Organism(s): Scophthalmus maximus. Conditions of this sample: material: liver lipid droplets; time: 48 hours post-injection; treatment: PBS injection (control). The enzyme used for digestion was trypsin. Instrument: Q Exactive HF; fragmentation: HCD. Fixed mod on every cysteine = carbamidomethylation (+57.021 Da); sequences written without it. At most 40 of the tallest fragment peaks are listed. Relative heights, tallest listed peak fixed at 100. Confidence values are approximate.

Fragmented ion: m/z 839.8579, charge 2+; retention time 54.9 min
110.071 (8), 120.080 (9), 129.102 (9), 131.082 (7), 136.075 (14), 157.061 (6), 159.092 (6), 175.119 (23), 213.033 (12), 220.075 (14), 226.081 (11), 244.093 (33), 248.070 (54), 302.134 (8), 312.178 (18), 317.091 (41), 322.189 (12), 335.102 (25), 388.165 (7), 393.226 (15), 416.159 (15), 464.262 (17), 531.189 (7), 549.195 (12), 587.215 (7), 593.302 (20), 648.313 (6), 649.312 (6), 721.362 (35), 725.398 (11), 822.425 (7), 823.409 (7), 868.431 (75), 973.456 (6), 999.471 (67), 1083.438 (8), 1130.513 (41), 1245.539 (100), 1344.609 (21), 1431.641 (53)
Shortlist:
1. SCSVDMMFQEAAFR (0.99)
Mods: only the fixed ones
Chemical formula: C70H107N19O23S3
Calculated mass: 1677.6949 Da
Error: +3.8 ppm
Explained intensity: 78%
Bond coverage: 12 of 13
Observed mass: 1677.701 Da
Residues the ladder does not order: S1-C2
Matched peaks: 120.080 (imm(F)), 175.119 (y1), 220.075 (a2), 248.070 (b2), 302.134 (SVD internal), 317.091 (b3-H2O), 322.189 (y2), 335.102 (b3), 393.226 (y3), 416.159 (b4-H2O), 464.262 (y4), 531.189 (b5-H2O), 549.195 (b5), 593.302 (y5), 721.362 (y6), 868.431 (y7), 999.471 (y8), 1130.513 (y9), 1245.539 (y10), 1344.609 (y11), 1431.641 (y12)